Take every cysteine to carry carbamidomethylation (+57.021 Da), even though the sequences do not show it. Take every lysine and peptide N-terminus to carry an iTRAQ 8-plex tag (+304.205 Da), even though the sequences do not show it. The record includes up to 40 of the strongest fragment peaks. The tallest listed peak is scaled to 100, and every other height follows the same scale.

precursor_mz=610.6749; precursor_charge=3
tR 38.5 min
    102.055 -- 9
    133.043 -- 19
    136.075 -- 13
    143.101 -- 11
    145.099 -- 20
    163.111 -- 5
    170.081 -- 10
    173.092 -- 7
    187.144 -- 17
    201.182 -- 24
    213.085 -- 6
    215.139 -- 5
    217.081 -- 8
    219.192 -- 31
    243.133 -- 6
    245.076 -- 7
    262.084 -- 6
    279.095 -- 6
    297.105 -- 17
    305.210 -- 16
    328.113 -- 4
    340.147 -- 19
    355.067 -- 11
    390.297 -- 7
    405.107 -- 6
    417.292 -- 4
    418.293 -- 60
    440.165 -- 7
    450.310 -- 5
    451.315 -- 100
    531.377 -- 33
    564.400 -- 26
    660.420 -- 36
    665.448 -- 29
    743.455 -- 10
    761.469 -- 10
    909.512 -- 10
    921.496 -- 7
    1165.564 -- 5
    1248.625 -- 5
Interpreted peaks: 102.055 [immonium E], 133.043 [immonium C(cam)], 187.144 [internal TI-CO], 215.139 [internal TI], 217.081 [internal N(deam)E-CO], 243.133 [internal LE], 245.076 [internal N(deam)E], 262.084 [internal TC], 305.210 [cleaved tag], 390.297 [a1], 405.107 [internal CN(deam)E], 418.293 [b1], 451.315 [y1], 531.377 [b2], 564.400 [y2], 660.420 [b3], 665.448 [y3], 743.455 [b4-H2O], 761.469 [b4], 909.512 [y5], 921.496 [b5], 1165.564 [b7]
Candidates:
1. ILETCN(deam)ETIK (high, 95%)
Mods: deamidation on N6; Chemical formula: C65[13C]14H136N18[15N]2O26S; Theoretical neutral mass: 1829.0066 Da; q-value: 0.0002

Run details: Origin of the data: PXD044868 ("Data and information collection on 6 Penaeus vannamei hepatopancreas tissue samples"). The sample was taken from Penaeus vannamei. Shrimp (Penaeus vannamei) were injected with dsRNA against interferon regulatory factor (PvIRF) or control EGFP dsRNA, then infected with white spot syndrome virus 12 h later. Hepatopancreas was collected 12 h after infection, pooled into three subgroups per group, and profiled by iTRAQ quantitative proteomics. The sample was digested using trypsin. Analysis was carried out on Q Exactive HF.